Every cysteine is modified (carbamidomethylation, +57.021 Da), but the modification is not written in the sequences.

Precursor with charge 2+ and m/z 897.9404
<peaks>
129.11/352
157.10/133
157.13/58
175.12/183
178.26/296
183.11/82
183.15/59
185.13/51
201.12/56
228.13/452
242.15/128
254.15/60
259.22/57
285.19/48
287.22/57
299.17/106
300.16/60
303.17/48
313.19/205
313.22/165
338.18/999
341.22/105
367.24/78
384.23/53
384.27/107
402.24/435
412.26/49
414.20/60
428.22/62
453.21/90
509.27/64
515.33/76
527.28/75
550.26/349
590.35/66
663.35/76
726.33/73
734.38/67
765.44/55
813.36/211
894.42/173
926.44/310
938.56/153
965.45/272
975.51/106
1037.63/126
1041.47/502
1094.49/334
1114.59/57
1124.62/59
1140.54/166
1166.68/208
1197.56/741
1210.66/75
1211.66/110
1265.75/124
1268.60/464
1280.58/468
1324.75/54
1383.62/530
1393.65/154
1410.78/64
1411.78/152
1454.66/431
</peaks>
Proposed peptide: VGALADAGVDLSCLDYR
Reliability: confident
PTMs: only the fixed ones; Molecular formula: C76H123N21O27S; Calculated monoisotopic mass: 1793.8618 Da; Matched intensity: 55%; Cleavages seen: 14 of 16; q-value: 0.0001; Organism: Rhizobium etli; Precursor neutral mass: 1793.866 Da; Stretches of unproven order: V1-G2, C13-L14
Assignments: b2 = 157.10, int. AL-CO = 157.13, y1 = 175.12, int. LS-H2O = 183.11, int. AL = 185.13, int. LS = 201.12, b3 = 228.13, int. GAL = 242.15, int. LAD = 300.16, int. GALA = 313.19, a4 = 313.22, y2 = 338.18, b4 = 341.22, b5 = 412.26, y3 = 453.21, b6-H2O = 509.27, b6 = 527.28, y5 = 726.33, y6 = 813.36, y7 = 926.44, y8 = 1041.47, y9 = 1140.54, y10 = 1197.56, y11 = 1268.60, y12 = 1383.62, y13 = 1454.66

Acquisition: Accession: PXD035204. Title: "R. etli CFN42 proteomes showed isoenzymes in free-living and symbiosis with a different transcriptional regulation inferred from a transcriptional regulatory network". organism=Rhizobium etli CFN 42. Proteolysis: trypsin. Instrument: LTQ, HCD.